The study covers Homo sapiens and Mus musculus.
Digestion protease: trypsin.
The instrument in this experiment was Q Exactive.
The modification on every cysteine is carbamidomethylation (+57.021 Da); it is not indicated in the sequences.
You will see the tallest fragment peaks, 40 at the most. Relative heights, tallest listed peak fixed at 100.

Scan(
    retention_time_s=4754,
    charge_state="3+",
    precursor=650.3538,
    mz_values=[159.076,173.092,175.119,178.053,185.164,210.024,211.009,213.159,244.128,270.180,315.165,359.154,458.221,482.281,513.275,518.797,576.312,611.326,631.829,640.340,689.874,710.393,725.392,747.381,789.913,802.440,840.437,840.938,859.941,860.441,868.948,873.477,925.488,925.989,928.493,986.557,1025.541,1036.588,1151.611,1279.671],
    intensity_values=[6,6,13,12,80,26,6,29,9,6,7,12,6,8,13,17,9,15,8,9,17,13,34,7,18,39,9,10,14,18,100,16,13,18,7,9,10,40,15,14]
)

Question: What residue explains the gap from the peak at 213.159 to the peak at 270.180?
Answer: It works out to 57.021, which fits glycine (G) (residue mass 57.021).

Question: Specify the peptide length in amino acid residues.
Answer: Residue count: 18.

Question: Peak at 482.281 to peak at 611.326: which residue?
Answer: The gap comes to 129.045. The residue that fits is glutamate (E), residue mass 129.043.

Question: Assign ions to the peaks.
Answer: GT internal = 159.08, y1 = 175.12, a2 = 185.16, b2 = 213.16, b3 = 270.18, GTEA internal = 359.15, y4 = 482.28, y9++ = 518.80, y10++ = 576.31, y5 = 611.33, y11-NH3++ = 631.83, y11++ = 640.34, y12++ = 689.87, y6 = 710.39, y13++ = 725.39, y14++ = 789.91, y15++ = 840.44, y15++ M+1 = 840.94, y16-H2O++ = 859.94, y16-NH3++ = 860.44, y16++ = 868.95, y17++ = 925.49, y17++ M+1 = 925.99, y9 = 1036.59, y10 = 1151.61, y11 = 1279.67

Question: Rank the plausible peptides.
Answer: VLGTEAVQDPTKVEAHVR, 0.99

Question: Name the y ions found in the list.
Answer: y1, y4, y5, y6, y9, y10, y11, y12, y13, y14, y15, y16 and y17.